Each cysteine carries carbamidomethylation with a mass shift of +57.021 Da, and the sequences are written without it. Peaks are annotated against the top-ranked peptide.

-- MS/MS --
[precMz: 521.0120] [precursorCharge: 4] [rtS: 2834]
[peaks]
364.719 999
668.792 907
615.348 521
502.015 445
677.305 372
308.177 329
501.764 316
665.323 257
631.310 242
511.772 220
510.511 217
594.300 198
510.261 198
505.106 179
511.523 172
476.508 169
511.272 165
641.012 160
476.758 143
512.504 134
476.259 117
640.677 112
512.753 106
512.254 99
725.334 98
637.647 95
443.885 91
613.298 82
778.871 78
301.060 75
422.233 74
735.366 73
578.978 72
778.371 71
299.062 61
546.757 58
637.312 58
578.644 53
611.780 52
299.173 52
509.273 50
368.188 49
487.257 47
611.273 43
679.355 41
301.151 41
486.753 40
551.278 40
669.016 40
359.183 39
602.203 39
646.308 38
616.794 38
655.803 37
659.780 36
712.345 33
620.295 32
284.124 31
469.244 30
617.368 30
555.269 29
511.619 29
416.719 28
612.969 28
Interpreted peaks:
mz,ion
615.348,y5
308.177,y5(2+)
364.719,y6(2+)
422.233,y7(2+)
486.753,y8(2+)
551.278,y9(2+)
616.794,y10(2+)
665.323,y11(2+)
443.885,y11(3+)
778.371,y13(2+)
594.300,y15(3+)
637.312,y16(3+)
301.151,b2
555.269,b9(2+)
677.305,b11(2+)
299.173,y5-H2O(2+)
284.124,b2-NH3
509.273,b4-NH3
735.366,b6-NH3
368.188,b6-NH3(2+)
416.719,b7-NH3(2+)
546.757,b9-NH3(2+)
611.273,b10-NH3(2+)
668.792,b11-NH3(2+)
725.334,b12-NH3(2+)
469.244,PENK internal
487.257,y8(2+) 13C
611.780,b10-NH3(2+) 13C
637.647,y16(3+) 13C
778.871,y13(2+) 13C
Match: [Carbamyl]-KEPKPEPMEEDLPENKK (80%); or K[Carbamyl]EPKPEPMEEDLPENKK (5%)
Localization is not certain.
Observed mass: 2080.019 Da

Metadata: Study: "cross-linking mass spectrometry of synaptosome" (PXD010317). Biological source: Mus musculus. The sample: run type: fraction series; strain: C57BL/6; material: cerebellum; extract: synaptosome fraction; treatment: DSSO cross-linking; fraction: SCX fraction 17. The digestion used trypsin. Fragmentation: CID; instrument: LTQ Orbitrap Elite.